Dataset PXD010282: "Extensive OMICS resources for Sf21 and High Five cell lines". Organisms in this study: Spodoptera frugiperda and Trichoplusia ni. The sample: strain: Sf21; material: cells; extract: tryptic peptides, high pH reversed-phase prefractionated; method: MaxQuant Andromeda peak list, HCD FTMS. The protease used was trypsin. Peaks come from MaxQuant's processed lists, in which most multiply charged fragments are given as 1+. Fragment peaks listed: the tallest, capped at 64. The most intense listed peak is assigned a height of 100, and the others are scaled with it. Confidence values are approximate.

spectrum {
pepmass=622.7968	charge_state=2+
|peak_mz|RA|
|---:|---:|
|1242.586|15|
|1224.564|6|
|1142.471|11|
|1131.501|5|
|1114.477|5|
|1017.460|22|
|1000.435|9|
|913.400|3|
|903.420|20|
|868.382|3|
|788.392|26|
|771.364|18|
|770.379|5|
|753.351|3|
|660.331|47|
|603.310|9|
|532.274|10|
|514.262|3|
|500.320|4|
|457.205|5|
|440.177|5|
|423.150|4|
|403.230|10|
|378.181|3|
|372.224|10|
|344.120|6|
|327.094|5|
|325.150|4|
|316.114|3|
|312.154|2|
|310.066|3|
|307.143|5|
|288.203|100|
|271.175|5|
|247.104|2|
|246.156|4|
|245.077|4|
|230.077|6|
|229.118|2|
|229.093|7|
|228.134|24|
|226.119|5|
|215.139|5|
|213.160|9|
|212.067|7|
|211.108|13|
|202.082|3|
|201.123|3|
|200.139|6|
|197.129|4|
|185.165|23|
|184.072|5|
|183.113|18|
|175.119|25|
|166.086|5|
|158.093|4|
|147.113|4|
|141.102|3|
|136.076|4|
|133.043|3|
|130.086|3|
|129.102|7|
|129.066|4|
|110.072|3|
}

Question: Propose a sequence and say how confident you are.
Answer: LNNDQGAEDLR
Posterior probability: 99%

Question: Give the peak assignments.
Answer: 129.066 = internal GA, 158.093 = y1-NH3, 175.119 = y1, 200.139 = a2, 201.123 = internal DL-CO, 202.082 = internal ND-CO, 211.108 = b2-NH3, 228.134 = b2, 229.093 = internal NN, 229.118 = internal DL, 230.077 = internal ND, 245.077 = internal ED, 271.175 = y2-NH3, 288.203 = y2, 316.114 = internal AED, 325.150 = b3-NH3, 344.120 = internal NND, 403.230 = y3, 440.177 = b4-NH3, 457.205 = b4, 514.262 = y4-H2O, 532.274 = y4, 603.310 = y5, 660.331 = y6, 770.379 = y7-H2O, 771.364 = y7-NH3, 788.392 = y7, 903.420 = y8, 1000.435 = y9-NH3, 1017.460 = y9, 1114.477 = y10-NH3, 1131.501 = y10

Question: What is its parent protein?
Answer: Zinc finger protein chinmo isoform X1 (LOC118273024, A0A9R0D9V1, Spodoptera frugiperda), residues 304 to 314; number of other genes with the same peptide: 1.